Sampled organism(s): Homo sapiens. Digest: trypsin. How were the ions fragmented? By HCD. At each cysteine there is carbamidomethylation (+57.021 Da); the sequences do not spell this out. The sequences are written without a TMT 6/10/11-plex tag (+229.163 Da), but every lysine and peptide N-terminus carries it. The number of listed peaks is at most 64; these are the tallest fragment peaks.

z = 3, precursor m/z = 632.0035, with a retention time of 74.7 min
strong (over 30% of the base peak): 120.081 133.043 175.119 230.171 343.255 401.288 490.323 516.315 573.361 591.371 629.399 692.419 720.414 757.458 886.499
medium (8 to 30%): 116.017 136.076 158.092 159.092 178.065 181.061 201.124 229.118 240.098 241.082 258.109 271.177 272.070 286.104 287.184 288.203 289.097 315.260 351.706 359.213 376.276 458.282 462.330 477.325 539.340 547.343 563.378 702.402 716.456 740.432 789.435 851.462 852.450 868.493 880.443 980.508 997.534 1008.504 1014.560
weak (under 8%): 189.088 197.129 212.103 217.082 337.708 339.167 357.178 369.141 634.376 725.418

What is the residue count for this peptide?
13 amino acid residues.

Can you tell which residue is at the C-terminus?
Arginine, i.e. R.

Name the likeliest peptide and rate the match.
LFTECQEQLDILR (high, 99%)

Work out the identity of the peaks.
120.081 → F immonium
133.043 → C(cam) immonium
158.092 → y_1-NH3
175.119 → y_1
201.124 → LD-CO internal
229.118 → LD internal
230.171 → tag ion
240.098 → QE-H2O internal
258.109 → QE internal
271.177 → y_2-NH3
288.203 → y_2
289.097 → CQ internal
315.260 → a_1
343.255 → b_1
357.178 → QLD internal
401.288 → y_3
462.330 → a_2
490.323 → b_2
516.315 → y_4
563.378 → a_3
573.361 → b_3-H2O
591.371 → b_3
629.399 → y_5
692.419 → a_4
702.402 → b_4-H2O
720.414 → b_4
740.432 → y_6-NH3
757.458 → y_6
852.450 → a_5
868.493 → y_7-H2O
880.443 → b_5
886.499 → y_7
980.508 → a_6
997.534 → y_8-NH3
1008.504 → b_6
1014.560 → y_8

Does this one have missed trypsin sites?
The peptide contains none.

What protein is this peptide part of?
Protein HIRA (HIRA, P54198), residues 1003 to 1015.

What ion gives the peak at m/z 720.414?
The ion at m/z 720.414 is b_4, corresponding to the first 4 residues (LFTE), charge 1+.

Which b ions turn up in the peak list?
b1, b2, b3, b4, b5 and b6.